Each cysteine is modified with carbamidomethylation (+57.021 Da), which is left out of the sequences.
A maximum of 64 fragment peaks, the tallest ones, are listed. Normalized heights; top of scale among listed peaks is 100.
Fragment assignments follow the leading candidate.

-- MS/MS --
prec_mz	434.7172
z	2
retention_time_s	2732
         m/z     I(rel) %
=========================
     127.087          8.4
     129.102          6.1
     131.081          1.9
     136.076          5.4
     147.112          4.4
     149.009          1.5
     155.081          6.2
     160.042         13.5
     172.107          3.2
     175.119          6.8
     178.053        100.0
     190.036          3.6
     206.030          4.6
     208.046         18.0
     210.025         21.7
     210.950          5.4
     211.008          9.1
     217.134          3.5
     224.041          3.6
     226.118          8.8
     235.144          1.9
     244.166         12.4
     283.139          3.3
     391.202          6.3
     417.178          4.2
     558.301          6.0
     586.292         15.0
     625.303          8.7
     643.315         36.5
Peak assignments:
- 175.119: y1+ +R
- 586.292: y5+
- 643.315: y6+ +G
- 155.081: b2+ +GP
- 226.118: b3+ +A
- 283.139: b4+ +G
- 127.087: a2+
Sequence: GPAGP(ox)QGP(ox)R
P(correct): 0.50
Neutral mass: 867.420 Da

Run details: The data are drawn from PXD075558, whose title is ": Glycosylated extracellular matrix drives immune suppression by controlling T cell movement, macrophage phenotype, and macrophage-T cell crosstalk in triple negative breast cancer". The analysed material came from Homo sapiens. Digestion of the proteins employed trypsin. Mass spectrometer: Q Exactive.